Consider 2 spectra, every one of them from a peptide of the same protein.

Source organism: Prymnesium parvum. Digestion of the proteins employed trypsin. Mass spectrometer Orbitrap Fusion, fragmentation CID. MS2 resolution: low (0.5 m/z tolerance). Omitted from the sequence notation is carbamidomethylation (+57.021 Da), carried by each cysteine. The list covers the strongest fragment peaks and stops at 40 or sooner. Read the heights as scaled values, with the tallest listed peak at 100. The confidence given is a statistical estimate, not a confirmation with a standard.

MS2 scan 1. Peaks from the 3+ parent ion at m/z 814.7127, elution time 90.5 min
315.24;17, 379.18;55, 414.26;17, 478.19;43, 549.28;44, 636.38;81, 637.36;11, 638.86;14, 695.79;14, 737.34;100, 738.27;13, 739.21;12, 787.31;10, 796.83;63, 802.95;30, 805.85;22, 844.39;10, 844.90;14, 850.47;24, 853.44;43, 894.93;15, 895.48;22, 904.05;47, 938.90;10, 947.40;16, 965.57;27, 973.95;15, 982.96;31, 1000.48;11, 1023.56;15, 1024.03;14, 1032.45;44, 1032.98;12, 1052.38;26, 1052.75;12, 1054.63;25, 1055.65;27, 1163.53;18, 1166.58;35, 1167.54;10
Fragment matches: y3 at 379.18; y4 at 478.19; y5 at 549.28; y6 at 636.38; y6 iso1 at 637.36; b10++ at 638.86; b11++ at 695.79; y7 at 737.34; y7 iso1 at 738.27; b13++ at 796.83; b14-H2O++ at 844.39; y8 at 850.47; b14++ at 853.44; b15-H2O++ at 894.93; b15++ at 904.05; b16-NH3++ or b16-H2O++ at 938.90; b16++ or y9-H2O at 947.40; y9 at 965.57; b17-H2O++ at 973.95; b17++ at 982.96; b8 at 1000.48; b18-H2O++ at 1023.56; b18++ at 1032.45; b9 at 1163.53; y11 at 1166.58; y11 iso1 at 1167.54
Candidate: LRDWEEGNYLNSDLTSAVGM(+15.99)R
Conf.: near certain

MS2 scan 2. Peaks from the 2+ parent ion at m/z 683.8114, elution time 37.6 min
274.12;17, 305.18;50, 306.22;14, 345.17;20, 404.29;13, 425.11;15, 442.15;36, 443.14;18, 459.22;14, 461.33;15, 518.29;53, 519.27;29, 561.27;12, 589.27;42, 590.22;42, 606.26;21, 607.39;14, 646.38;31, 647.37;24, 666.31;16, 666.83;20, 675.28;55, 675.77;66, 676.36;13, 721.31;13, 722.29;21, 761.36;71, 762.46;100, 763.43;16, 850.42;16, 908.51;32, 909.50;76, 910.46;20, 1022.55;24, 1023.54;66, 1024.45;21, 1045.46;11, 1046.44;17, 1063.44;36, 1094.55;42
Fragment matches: b3 at 274.12; y3 at 305.18; b4 at 345.17; y4 at 404.29; b5-NH3 at 442.15; b5 at 459.22; y5 at 461.33; y6 at 518.29; b6-NH3 at 589.27; b6 at 606.26; y7 at 646.38; prec-H2O++ at 675.28; prec-NH3++ at 675.77; b7 at 721.31; y8 at 761.36; y9 at 908.51; y10 at 1022.55; b11-NH3 at 1045.46
Candidate: SGEANFDQGGVGTK
Conf.: near certain

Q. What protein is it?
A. AMP-dependent synthetase/ligase domain-containing protein (AB1Y20_002949, A0AB34JAL9).

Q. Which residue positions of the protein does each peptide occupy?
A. SGEANFDQGGVGTK (365-378), LRDWEEGNYLNSDLTSAVGMR (460-480).

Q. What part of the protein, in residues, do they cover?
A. 35 out of 681 residues (5%).